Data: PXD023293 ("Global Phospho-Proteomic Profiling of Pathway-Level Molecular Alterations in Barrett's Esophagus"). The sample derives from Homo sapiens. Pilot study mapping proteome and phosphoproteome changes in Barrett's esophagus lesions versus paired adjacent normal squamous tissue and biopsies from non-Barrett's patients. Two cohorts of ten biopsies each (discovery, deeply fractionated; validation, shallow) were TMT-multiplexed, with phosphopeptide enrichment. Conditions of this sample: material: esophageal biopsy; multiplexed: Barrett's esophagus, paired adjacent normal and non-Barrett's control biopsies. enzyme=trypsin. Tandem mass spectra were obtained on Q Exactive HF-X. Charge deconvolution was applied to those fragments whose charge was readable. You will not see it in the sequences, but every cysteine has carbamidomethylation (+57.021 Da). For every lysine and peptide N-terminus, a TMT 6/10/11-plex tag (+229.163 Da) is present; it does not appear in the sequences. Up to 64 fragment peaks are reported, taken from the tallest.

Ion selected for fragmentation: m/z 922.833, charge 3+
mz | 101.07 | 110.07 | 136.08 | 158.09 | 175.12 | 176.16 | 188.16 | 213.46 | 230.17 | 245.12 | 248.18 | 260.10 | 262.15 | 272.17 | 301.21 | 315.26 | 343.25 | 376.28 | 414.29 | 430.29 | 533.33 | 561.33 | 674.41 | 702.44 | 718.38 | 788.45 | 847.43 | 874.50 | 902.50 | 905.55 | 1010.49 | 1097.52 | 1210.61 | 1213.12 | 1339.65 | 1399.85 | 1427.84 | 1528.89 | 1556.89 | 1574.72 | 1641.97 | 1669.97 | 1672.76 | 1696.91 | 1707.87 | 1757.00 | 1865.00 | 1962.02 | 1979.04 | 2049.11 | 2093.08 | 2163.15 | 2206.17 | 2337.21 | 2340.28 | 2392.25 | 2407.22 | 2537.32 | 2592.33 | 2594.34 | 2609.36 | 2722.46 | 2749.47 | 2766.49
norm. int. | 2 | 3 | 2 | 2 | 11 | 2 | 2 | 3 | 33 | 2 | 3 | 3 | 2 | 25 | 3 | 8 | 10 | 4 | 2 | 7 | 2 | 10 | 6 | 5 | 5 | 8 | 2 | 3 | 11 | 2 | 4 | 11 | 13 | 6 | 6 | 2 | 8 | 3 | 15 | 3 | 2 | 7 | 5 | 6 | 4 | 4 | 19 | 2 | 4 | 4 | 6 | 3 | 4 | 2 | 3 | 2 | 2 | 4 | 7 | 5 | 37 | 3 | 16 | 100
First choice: ISMINNPAKEISYENTQISR [99%]
Modified residues: only the fixed ones
Intensity explained: 70%
Bonds covered: 17 of 19
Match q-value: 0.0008
Precursor neutral mass: 2765.477 Da
Assigned peaks:
175.12  y1
262.15  y2
718.38  y6
847.43  y7
1010.49  y8
1097.52  y9
1210.61  y10
1339.65  y11
1696.91  y12
1865.00  y14
1979.04  y15
2093.08  y16
2206.17  y17
2337.21  y18
343.25  b1
430.29  b2
561.33  b3
674.41  b4
788.45  b5
902.50  b6
1427.84  b9
1556.89  b10
1669.97  b11
1757.00  b12
2049.11  b14
2163.15  b15
2392.25  b17
158.09  y1-NH3
245.12  y2-NH3
1962.02  y15-NH3
2407.22  y19-NH3
315.26  a1
533.33  a3
874.50  a6
1399.85  a9
1528.89  a10
1641.97  a11
2766.49  p
101.07  immonium Q
136.08  immonium Y
230.17  tag ion